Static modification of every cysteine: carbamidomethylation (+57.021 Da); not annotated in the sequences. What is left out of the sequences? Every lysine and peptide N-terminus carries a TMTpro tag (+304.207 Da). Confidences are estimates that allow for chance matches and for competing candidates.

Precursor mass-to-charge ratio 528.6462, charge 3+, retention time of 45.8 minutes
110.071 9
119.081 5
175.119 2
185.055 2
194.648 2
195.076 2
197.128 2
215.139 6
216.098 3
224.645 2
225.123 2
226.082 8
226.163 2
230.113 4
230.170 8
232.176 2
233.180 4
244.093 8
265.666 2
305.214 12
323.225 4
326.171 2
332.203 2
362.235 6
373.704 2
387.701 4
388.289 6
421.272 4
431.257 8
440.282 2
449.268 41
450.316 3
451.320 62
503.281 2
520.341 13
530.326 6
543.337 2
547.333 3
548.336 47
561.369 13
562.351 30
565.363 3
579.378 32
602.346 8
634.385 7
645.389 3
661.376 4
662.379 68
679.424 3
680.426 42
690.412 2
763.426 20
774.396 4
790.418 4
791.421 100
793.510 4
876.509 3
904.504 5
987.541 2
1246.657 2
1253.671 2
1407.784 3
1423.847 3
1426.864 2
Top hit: GSVNELTQK
Reliability: high
Formula: C56[13C]14H120N14[15N]4O22
Precursor mass error: -0.5 ppm
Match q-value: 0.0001
Protein: Early endosome antigen 1 (Eea1, A0A8I6AIN6)
Taxon: Rattus norvegicus
Ions assigned: {"internal-LT-H2O": 197.128, "internal-LT": 215.139, "internal-NE-CO": 216.098, "internal-NE-H2O": 226.082, "y1++": 226.163, "internal-TQ": 230.113, "internal-NE": 244.093, "tag ion": 305.214, "y3-NH3++": 332.203, "b1": 362.235, "a2": 421.272, "b2-H2O": 431.257, "b2": 449.268, "y1": 451.320, "a3": 520.341, "b3-H2O": 530.326, "b3": 548.336, "y2-H2O": 561.369, "y2-NH3": 562.351, "y2": 579.378, "a4": 634.385, "b4": 662.379, "y3": 680.426, "a5": 763.426, "b5-NH3": 774.396, "b5": 791.421, "y4": 793.510, "a6": 876.509, "b6": 904.504, "b7-H2O": 987.541}

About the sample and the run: Biological source: Rattus norvegicus. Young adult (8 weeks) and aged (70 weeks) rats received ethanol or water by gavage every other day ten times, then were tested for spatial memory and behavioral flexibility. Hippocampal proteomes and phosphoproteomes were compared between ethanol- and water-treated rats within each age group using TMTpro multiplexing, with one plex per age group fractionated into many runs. The sample: material: hippocampus; time: aged (70 weeks old at start); tmt mix: ethanol gavage and water gavage rats; fraction: 3. The protease used was trypsin. Note that the instrument was Q Exactive HF.